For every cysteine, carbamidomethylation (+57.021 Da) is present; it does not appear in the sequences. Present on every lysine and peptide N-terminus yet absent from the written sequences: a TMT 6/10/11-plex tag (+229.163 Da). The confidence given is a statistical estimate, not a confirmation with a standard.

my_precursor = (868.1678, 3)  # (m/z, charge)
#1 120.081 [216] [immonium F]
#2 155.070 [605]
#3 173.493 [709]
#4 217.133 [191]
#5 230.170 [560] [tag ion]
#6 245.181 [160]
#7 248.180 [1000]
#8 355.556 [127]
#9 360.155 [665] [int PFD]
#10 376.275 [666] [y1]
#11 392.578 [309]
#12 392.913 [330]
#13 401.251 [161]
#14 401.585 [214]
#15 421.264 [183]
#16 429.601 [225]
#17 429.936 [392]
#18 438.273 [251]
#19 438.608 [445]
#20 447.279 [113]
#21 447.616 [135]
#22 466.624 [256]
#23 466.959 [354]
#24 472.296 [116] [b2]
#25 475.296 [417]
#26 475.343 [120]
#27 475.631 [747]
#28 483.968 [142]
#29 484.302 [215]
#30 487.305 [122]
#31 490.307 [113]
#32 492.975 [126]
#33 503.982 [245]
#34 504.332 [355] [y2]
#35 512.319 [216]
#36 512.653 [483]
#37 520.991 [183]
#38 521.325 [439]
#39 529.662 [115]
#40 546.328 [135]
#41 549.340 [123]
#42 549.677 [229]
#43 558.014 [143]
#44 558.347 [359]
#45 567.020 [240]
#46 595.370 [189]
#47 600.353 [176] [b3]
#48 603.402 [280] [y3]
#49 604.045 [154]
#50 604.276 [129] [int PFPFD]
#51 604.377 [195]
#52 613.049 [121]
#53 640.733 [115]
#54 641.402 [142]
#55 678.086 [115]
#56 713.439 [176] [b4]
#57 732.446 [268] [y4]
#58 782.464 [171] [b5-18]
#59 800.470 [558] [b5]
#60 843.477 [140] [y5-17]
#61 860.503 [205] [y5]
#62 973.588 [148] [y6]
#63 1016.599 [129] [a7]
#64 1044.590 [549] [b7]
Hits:
* LEQLSPFPFDLLLQEVQK [0.99]
Mods: only the fixed ones; Formula: C117[13C]8H198N24[15N]2O33; Calculated mass: 2601.4824 Da; Precursor error: -0.3 ppm; Backbone bonds with an ion: 11 of 17; Observed mass: 2601.482 Da; Stretches of unproven order: L1-E2, P6-F7, P8-L12

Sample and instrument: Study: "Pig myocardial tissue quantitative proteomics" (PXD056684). The sample was obtained from Sus scrofa domesticus. Sample details: strain: Large White; material: myocardial tissue. Enzyme used for proteolysis: trypsin. The instrument in this experiment was Orbitrap Fusion; ions were fragmented by HCD.